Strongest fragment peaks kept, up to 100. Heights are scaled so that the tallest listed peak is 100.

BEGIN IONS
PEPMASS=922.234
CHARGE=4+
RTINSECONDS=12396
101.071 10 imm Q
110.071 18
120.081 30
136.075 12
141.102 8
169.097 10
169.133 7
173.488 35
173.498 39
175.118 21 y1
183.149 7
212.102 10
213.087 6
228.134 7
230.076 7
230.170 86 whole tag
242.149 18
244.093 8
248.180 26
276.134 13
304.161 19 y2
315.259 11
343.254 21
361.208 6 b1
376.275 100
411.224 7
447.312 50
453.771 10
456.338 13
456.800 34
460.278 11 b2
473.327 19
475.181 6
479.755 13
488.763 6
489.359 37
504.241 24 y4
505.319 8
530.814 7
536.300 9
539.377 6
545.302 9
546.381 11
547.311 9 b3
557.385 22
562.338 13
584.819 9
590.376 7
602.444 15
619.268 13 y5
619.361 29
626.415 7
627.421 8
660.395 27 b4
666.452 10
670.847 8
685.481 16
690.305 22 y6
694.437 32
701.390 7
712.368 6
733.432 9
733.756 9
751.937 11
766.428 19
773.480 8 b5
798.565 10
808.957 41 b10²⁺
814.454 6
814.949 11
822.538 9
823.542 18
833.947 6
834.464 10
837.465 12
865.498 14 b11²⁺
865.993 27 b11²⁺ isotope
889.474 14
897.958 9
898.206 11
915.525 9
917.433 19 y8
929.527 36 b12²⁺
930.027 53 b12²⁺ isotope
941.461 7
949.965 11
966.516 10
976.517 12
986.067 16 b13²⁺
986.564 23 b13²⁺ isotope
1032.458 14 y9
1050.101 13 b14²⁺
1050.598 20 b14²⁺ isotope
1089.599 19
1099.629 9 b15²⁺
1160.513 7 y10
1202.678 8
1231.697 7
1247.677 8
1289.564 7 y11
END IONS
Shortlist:
* (tmt)-MVSLLQEK(tmt)NDLQLQVQAEQDNLADAEER (99%)
Modified residues: a TMT 6/10/11-plex tag on the N-terminus and a TMT 6/10/11-plex tag on K8
Calculated monoisotopic mass: 3684.9034 Da
Share of listed intensity explained: 34%
Backbone bonds with an ion: 20 of 27
Residues the ladder does not order: Q6-D10, Q16-A17, N21-L22, A25-E26

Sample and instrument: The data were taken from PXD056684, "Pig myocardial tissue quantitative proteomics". Derived from Sus scrofa domesticus. Sample details: strain: Large White; material: myocardial tissue. Proteolysis was carried out with trypsin. The spectra come from Orbitrap Fusion, and fragmentation was by HCD.